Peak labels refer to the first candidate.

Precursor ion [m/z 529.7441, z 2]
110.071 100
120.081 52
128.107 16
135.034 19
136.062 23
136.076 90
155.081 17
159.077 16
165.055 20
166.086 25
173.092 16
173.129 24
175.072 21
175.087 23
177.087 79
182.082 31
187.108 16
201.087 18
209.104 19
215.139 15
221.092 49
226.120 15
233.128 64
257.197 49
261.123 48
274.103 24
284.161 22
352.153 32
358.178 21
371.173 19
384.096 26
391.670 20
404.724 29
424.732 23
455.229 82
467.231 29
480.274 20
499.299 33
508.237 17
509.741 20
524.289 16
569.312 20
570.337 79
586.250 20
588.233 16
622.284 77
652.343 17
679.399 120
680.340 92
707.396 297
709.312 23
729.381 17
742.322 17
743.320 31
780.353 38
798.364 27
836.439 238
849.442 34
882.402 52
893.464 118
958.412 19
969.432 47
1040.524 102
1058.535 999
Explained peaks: 136.076 is imm. Y; 159.077 is y2-H2O+; 177.087 is y2+; 233.128 is a2+; 261.123 is b2+; 274.103 is y3-H2O+; 358.178 is b3+; 455.229 is b4+; 586.250 is y6-H2O+; 652.343 is a6+; 680.340 is b6+; 780.353 is y8-H2O+; 798.364 is y8+; 882.402 is b8+; 969.432 is b9+
Best match: YPPPPQSDSA
How sure: confident
Formula: C47H67N11O17; Precursor error: +1.9 ppm; Bond coverage: 6 of 9; Source protein: Actin-binding protein WASF2 (WASF2, Q9Y6W5); Protein positions: 246-255; Measured neutral mass: 1057.474 Da
Probably mixed in: RTIQAHEGF/2 at m/z 529.77, with 166.086 is y1+; 352.153 is y3+; 499.299 is b4+; 570.337 is b5+; 707.396 is b6+; 836.439 is b7+; 893.464 is b8+

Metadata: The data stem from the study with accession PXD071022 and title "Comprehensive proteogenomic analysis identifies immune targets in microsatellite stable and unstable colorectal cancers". The sample analysed here came from Homo sapiens. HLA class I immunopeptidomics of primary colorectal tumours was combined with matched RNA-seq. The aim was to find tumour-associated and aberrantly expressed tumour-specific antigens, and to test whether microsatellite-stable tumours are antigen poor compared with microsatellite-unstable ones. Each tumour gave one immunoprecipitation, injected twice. The sample: material: primary tumor tissue (colon); clinical group: colorectal adenocarcinoma; extract: HLA class I peptides (W6/32 immunoprecipitation). No protease was added before measurement. Acquisition was done on Orbitrap Ascend.